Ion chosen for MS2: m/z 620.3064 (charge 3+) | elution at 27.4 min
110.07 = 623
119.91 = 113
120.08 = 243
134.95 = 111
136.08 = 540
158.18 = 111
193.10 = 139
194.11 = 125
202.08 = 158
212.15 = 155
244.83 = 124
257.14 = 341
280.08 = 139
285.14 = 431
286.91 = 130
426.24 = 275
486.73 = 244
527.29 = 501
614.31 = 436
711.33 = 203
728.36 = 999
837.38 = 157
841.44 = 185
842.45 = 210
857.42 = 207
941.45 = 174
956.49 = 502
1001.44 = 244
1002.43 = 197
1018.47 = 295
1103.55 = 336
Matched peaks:
426.24 y_4
527.29 y_5
614.31 y_6
728.36 y_7
841.44 y_8
711.33 b_7
1018.47 b_10
857.42 y_17-NH3^2
837.38 b_9-H2O
1001.44 b_10-NH3
110.07 H immonium
136.08 Y immonium
Candidate: QSLTHGSSGYINSTGSTR[Label:13C(6)] 90%
Mods: a heavy SILAC label on R18; Matched intensity: 54%; Bonds covered: 6 of 17; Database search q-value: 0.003; Protein's organism: Homo sapiens; Observed mass: 1857.897 Da

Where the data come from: This one is from Homo sapiens. Conditions of this sample: strain: SNU-16; material: cells; health: stomach cancer; fraction: fraction 6. The protease used was trypsin. Acquisition details: instrument Q Exactive, fragmentation HCD.